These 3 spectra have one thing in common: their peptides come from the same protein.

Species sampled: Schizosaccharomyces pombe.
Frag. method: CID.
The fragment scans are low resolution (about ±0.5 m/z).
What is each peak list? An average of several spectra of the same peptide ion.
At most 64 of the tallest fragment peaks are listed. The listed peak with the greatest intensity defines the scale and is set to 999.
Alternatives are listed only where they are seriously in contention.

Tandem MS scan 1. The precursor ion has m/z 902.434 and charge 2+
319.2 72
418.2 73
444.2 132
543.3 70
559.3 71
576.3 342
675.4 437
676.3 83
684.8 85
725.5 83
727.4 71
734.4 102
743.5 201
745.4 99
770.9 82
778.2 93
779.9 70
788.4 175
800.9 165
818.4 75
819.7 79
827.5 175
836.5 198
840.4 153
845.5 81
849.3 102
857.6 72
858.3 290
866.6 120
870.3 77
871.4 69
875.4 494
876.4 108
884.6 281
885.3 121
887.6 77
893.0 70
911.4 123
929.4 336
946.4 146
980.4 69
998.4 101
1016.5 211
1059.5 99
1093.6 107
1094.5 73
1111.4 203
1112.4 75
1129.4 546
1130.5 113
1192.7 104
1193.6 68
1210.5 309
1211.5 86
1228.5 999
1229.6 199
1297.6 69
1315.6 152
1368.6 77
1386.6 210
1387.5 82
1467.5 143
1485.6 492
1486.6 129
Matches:
  EEDKNELASIVSAVDAN | confident
Fragment ions: 319.2 is y3 | 418.2 is y4 | 559.3 is y6-NH3 | 576.3 is y6 | 675.4 is y7 | 676.3 is y7 isotope | 727.4 is b6-H2O | 743.5 is b14²⁺ | 745.4 is b6 | 788.4 is y8 | 800.9 is b15²⁺ | 836.5 is b16²⁺ | 840.4 is b7-H2O | 858.3 is b7 | 875.4 is y9 | 876.4 is y9 isotope | 911.4 is b8-H2O | 929.4 is b8 | 946.4 is y10 | 998.4 is b9-H2O | 1016.5 is b9 | 1059.5 is y11 | 1111.4 is b10-H2O | 1129.4 is b10 | 1130.5 is b10 isotope | 1210.5 is b11-H2O | 1228.5 is b11 | 1229.6 is b11 isotope | 1297.6 is b12-H2O | 1315.6 is b12 | 1368.6 is b13-H2O | 1386.6 is b13 | 1387.5 is b13 isotope | 1485.6 is b14 | 1486.6 is b14 isotope

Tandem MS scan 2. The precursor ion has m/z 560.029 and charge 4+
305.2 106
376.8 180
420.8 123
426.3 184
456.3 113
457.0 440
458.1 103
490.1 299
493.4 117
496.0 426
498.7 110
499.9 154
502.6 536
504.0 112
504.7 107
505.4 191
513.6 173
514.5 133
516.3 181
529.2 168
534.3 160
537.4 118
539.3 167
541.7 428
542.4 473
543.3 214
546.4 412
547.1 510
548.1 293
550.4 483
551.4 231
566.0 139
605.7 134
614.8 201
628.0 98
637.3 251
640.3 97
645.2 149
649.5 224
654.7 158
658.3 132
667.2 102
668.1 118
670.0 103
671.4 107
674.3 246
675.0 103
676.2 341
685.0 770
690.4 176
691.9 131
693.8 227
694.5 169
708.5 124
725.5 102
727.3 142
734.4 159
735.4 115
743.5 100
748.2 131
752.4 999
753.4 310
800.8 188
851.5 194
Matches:
  EEDKNELASIVSAVDANFSAK | confident
Fragment ions: 305.2 is y3 | 505.4 is y10²⁺ | 614.8 is b11²⁺ | 637.3 is y6 | 658.3 is b12²⁺ | 685.0 is b13-H2O²⁺ | 690.4 is y14²⁺ | 693.8 is b13²⁺ | 727.3 is b6-H2O | 734.4 is y7-H2O or b14-H2O²⁺ | 743.5 is b14²⁺ | 752.4 is y7 | 753.4 is y7 isotope | 851.5 is y8

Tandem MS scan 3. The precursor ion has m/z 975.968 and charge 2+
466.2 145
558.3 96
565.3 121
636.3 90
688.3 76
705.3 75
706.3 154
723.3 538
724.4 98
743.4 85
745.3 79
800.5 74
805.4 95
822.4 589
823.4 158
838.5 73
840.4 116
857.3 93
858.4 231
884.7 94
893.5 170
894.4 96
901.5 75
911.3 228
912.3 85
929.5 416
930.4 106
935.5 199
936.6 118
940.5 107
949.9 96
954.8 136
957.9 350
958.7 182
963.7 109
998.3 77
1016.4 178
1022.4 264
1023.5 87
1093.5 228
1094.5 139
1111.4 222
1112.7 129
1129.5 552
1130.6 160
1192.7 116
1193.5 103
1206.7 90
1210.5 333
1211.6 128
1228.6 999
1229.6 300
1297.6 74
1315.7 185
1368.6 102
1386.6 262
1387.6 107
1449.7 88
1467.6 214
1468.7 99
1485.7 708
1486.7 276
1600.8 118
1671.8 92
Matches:
  EEDKNELASIVSAVDANF | confident
Fragment ions: 466.2 is y4 | 565.3 is y5 | 636.3 is y6 | 705.3 is y7-H2O | 706.3 is y7-NH3 | 723.3 is y7 | 724.4 is y7 isotope | 743.4 is b14²⁺ | 745.3 is b6 | 805.4 is y8-NH3 | 822.4 is y8 | 823.4 is y8 isotope | 840.4 is b7-H2O | 858.4 is b7 | 893.5 is b17²⁺ | 901.5 is a8 | 911.3 is b8-H2O or y17²⁺ | 929.5 is b8 | 930.4 is b8 isotope | 935.5 is y9 | 936.6 is y9 isotope | 998.3 is b9-H2O | 1016.4 is b9 | 1022.4 is y10 | 1023.5 is y10 isotope | 1093.5 is y11 | 1094.5 is y11 isotope | 1111.4 is b10-H2O | 1129.5 is b10 | 1130.6 is b10 isotope | 1206.7 is y12 | 1210.5 is b11-H2O | 1228.6 is b11 | 1229.6 is b11 isotope | 1297.6 is b12-H2O | 1315.7 is b12 | 1368.6 is b13-H2O | 1386.6 is b13 | 1387.6 is b13 isotope | 1449.7 is y14 | 1485.7 is b14 | 1486.7 is b14 isotope | 1600.8 is b15 | 1671.8 is b16

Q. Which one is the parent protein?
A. Large ribosomal subunit protein eL8 (rpl8, O13672).

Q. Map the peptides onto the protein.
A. EEDKNELASIVSAVDAN (205-221), EEDKNELASIVSAVDANF (205-222), EEDKNELASIVSAVDANFSAK (205-225).

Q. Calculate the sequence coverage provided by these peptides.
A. That is 21 of 259 residues, so 8%.